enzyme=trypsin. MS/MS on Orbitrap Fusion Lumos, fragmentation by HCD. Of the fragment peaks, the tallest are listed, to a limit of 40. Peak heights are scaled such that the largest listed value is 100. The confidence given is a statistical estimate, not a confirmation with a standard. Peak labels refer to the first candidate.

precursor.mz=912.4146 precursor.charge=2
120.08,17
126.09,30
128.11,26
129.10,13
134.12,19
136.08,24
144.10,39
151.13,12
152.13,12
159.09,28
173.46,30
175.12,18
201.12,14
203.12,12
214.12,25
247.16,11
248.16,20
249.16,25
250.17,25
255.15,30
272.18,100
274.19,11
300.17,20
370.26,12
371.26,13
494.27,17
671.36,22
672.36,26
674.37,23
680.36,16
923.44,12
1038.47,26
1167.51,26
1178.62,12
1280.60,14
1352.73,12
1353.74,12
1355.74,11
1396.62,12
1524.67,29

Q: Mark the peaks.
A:
175.12 y1+ +R
274.19 y2+ +V
494.27 y4+ +GY
680.36 y5+ +W
923.44 y7+ +NE
1038.47 y8+ +D
1167.51 y9+ +E
1280.60 y10+ +L
1524.67 y12+ +ED
300.17 b2+ +WI
272.18 a2+
136.08 Imm-Y
159.09 Imm-W

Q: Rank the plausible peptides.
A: WIEDLEDNEWGYVR - very high

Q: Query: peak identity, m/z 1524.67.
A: You are looking at y12+ at m/z 1524.67, which corresponds to the last 12 residues (EDLEDNEWGYVR), charge 1+.